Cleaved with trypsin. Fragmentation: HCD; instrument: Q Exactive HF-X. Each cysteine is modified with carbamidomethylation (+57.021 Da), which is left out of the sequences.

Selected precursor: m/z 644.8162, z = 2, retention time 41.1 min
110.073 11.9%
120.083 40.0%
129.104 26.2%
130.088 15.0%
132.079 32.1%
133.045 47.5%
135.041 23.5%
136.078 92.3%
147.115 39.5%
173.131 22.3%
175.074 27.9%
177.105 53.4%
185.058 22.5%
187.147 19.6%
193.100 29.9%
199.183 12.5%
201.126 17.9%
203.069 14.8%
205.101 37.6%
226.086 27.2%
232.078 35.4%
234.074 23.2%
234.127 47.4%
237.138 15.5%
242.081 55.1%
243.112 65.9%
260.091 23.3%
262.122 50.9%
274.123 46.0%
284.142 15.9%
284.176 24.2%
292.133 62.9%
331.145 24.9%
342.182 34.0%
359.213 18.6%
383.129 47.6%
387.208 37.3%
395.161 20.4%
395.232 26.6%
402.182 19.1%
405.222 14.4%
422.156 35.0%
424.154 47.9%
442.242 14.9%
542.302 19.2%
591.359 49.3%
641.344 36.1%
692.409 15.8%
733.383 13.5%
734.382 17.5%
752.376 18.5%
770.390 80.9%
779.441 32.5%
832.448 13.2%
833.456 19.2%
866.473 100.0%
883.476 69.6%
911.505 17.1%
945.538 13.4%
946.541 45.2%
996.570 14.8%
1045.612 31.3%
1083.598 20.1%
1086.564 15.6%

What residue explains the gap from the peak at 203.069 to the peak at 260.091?
Peak-to-peak difference 57.022; matches glycine (G), residue mass 57.021.

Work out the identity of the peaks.
120.08	immonium F
129.10	y1-18
130.09	y1-17
136.08	immonium Y
147.12	y1
175.07	a2
185.06	b2-18
203.07	b2
242.08	b3-18
260.09	b3
395.16	internal-SGYS
395.23	y3
591.36	y5
692.41	y6
779.44	y7
866.47	y8
1086.56	y10

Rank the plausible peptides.
DSGYSSTPVTFK, confident
Apparently also in the isolation window: NQVLVNETELK (2+, m/z 643.86): b2 243.11, b3 342.18, y6 733.38, y7 832.45, y8 945.54